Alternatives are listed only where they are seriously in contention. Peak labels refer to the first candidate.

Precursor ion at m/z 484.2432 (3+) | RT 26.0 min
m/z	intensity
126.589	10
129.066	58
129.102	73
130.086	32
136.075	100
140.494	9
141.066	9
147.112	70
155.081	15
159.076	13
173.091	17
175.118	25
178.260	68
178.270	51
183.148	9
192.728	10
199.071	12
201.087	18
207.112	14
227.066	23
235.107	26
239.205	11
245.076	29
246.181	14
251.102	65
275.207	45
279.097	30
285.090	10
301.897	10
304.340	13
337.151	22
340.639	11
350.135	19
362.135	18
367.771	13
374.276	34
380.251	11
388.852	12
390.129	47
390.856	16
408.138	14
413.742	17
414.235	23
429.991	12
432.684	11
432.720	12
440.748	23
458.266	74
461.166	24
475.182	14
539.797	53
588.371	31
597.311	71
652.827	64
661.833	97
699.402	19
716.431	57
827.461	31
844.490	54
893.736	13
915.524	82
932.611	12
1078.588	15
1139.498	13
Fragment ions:
- y1 +K, 147.11
- y2 +K, 275.21
- y3 +V, 374.28
- y5 +DV, 588.37
- y6 +Q, 716.43
- y7 +Q, 844.49
- y8 +A, 915.52
- y8++, 458.27
- y9 +Y, 1078.59
- y9++, 539.80
- y10++ +D, 597.31
- y11++ +E, 661.83
- b2 +GA, 129.07
- y1-H2O, 129.10
- y1-NH3, 130.09
- y6-NH3, 699.40
- y7-NH3, 827.46
- y7-H2O++, 413.74
- y7-NH3++, 414.24
- y11-H2O++, 652.83
- int(AE-CO), 173.09
- int(AE), 201.09
- int(YA-CO), 207.11
- int(ED-H2O), 227.07
- int(YA), 235.11
- int(ED), 245.08
- int(DY-CO), 251.10
- int(DY), 279.10
- int(DYA), 350.14
- int(EDY-H2O), 390.13
- int(EDY), 408.14
- imm(Y), 136.08
Putative peptide: GAEDYAQQDVVKK, 99%
Formula: C62H99N17O23 | Calculated monoisotopic mass: 1449.7100 Da | Mass error: -1.5 ppm | Share of listed intensity explained: 73% | Observed mass: 1449.708 Da

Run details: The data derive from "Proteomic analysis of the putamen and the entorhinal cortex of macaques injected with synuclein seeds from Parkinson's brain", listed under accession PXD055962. The digest was prepared with trypsin. The mass spectrometer used was Orbitrap Fusion Lumos, with HCD as the fragmentation method.